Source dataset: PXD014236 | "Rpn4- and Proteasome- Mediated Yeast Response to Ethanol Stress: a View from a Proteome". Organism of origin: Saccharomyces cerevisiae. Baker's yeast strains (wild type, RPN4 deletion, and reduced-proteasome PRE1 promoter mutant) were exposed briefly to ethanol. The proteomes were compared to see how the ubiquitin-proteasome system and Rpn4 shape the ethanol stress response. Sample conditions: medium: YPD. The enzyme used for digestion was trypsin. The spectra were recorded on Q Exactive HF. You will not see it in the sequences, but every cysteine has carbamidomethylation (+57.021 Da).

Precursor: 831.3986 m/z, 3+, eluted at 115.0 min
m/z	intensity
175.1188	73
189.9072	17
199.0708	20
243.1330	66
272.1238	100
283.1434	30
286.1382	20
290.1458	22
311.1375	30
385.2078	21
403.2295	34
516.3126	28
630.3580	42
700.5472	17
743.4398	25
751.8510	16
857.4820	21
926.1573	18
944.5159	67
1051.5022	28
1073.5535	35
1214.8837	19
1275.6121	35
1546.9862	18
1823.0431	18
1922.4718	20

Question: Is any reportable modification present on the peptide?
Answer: No.

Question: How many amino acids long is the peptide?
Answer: Number of residues: 22.

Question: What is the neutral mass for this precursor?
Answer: 2491.174 Da [(m/z − 1.00728) × 3].

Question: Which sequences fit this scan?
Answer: {"DGVIESTIECLSDESNLNIIDR": 0.99}

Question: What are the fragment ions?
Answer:
175.12: y1
290.15: y2
403.23: y3
516.31: y4
630.36: y5
743.44: y6
857.48: y7
944.52: y8
1073.55: y9
1275.61: y11
272.12: b3
385.21: b4
243.13: IE internal

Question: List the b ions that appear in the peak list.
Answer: b3 and b4.